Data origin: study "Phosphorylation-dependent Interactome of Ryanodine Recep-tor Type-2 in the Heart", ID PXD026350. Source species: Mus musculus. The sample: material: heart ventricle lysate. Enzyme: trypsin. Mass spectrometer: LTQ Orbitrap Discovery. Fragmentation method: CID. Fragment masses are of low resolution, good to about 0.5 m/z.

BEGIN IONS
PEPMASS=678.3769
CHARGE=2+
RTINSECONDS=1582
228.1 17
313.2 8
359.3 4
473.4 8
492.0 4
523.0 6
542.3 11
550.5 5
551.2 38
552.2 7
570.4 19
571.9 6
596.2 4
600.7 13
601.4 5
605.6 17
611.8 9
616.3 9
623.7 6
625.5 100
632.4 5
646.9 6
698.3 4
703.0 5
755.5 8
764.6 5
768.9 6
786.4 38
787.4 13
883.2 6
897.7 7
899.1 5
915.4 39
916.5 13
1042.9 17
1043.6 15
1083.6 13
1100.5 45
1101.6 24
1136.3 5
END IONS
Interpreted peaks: 359.3 = y3 +LAR | 473.4 = y4 +N | 786.4 = y7 +QGQ | 915.4 = y8 +E | 1100.5 = y10 +GK | 551.2 = y10++ | 600.7 = y11++ +V | 313.2 = b3 +[Carbamidomethyl]-VVG | 570.4 = b5 +KE | 698.3 = b6 +Q | 755.5 = b7 +G | 1083.6 = y10-NH3 | 542.3 = a5 | 228.1 = a2 or y2-H2O | 787.4 = y7 isotope | 916.5 = y8 isotope | 1101.6 = y10 isotope
Peptide matches:
1. [Carbamidomethyl]-VVGKEQGQNLAR [85%]
Calculated monoisotopic mass: 1354.7317 Da
Intensity explained: 55%
Neutral mass: 1354.739 Da
Order not shown by the fragments: L10-R12